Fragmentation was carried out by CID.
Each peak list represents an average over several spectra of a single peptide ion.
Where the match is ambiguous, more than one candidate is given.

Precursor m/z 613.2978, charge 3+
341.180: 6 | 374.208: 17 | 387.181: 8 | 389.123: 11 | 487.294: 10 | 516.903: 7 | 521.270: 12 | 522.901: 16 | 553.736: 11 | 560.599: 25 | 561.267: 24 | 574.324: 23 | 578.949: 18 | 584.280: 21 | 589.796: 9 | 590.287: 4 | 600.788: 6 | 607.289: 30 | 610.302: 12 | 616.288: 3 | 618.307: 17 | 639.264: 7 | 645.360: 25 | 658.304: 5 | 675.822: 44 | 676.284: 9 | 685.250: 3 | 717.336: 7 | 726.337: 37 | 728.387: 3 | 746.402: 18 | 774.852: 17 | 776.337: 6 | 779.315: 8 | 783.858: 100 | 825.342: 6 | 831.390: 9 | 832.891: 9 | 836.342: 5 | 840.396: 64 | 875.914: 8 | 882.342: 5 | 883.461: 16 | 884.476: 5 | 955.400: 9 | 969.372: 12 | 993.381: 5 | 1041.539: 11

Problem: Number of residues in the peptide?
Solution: A total of 19 residues.

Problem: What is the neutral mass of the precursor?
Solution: The value is 1836.872 Da, the product of (m/z − 1.00728) and 3.

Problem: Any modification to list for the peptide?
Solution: Negative.

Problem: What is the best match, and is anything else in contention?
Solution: SALDTDGHGTHTASIAAGR [99%]

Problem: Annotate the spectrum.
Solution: y4 = 374.21 | b4 = 387.18 | internal DTDG = 389.12 | y5 = 487.29 | y11^2 = 521.27 | y16^3 = 522.90 | y17^3 = 560.60 | y6 = 574.32 | y18^3 = 584.28 | y12^2 = 589.80 | parent-H2O^3 = 607.29 | y13^2 = 618.31 | y7 = 645.36 | y14^2 = 675.82 | b14^2 = 676.28 | y15-H2O^2 = 717.34 | y15^2 = 726.34 | y8-H2O = 728.39 | y8 = 746.40 | y16-H2O^2 = 774.85 | b8-H2O = 779.32 | y16^2 = 783.86 | y17-H2O^2 = 831.39 | b9-H2O = 836.34 | y17^2 = 840.40 | y18^2 = 875.91 | y9 = 883.46 | y9+i = 884.48 | b10 = 955.40 | y11 = 1041.54